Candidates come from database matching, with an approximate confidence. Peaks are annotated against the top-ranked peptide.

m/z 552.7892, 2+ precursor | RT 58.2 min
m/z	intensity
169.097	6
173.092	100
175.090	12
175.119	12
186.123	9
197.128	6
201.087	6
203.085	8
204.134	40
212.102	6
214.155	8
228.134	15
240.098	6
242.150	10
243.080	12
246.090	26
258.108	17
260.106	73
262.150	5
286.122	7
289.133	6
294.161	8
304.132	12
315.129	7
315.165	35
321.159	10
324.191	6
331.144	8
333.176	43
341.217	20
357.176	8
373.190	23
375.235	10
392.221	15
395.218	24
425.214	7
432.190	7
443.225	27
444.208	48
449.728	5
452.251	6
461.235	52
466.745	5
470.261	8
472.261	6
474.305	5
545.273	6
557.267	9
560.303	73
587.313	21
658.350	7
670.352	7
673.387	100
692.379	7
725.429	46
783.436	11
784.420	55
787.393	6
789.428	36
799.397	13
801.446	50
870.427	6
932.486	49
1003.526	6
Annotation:
204.134,y_2 +GK
333.176,y_3 +E
461.235,y_4 +Q
560.303,y_5 +V
673.387,y_6 +L
801.446,y_7 +Q
932.486,y_8 +M
466.745,y_8(2+)
1003.526,y_9 +A
173.092,b_2 +TA
304.132,b_3 +M
432.190,b_4 +Q
545.273,b_5 +L
186.123,y_2-H2O
315.165,y_3-H2O
443.225,y_4-H2O
444.208,y_4-NH3
783.436,y_7-H2O
784.420,y_7-NH3
392.221,y_7-H2O(2+)
286.122,b_3-H2O
175.090,int(AM-CO)
203.085,int(AM)
214.155,int(QL-CO)
228.134,int(VQ)
240.098,int(QE-H2O)
242.150,int(QL)
258.108,int(QE)
260.106,int(MQ)
315.129,int(QEG)
331.144,int(AMQ)
341.217,int(QLV)
357.176,int(VQE)
373.190,int(MQL)
470.261,int(LVQE)
472.261,int(MQLV)
Best candidate: TAMQLVQEGK
Probability correct: 99%
Runners-up: none found
PTMs: none
Chemical formula: C46H81N13O16S
Calculated mass: 1103.5645 Da
Mass error: -0.6 ppm
Observed mass: 1103.564 Da
Order taken from the database: G9-K10
Likely interfering peptide: ARAEELEAEAPDTVR [z=3] - y_1 175.119, y_3 375.235, b_5 557.267, y_5 587.313, y_6 658.350, b_6 670.352, y_7 787.393, b_7 799.397, b_8 870.427

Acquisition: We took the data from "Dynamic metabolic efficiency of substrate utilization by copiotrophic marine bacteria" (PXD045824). The study covers Alteromonas macleodii and Ruegeria pomeroyi DSS-3. Recorded for this sample: strain: DSS-3; material: cells; medium: acetate. Enzymatic digestion was performed using trypsin. Which instrument? Orbitrap Fusion.